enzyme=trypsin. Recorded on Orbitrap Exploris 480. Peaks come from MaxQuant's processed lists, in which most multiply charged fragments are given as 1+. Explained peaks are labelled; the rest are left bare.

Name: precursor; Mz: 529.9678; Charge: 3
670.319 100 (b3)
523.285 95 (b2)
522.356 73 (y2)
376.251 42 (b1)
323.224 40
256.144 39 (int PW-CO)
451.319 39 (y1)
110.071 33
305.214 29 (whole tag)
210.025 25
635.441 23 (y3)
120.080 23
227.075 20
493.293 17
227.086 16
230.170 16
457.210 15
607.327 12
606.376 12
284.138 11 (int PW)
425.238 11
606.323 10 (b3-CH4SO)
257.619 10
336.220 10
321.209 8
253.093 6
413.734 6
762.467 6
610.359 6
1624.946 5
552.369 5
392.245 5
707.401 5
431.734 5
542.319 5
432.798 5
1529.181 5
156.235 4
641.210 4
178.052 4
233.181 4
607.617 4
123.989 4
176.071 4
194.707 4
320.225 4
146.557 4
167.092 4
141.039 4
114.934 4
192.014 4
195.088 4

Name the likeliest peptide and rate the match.
  [+304.2071]-AM[+15.9949]M[+15.9949]PWIAK[+304.2071] - confident, 99%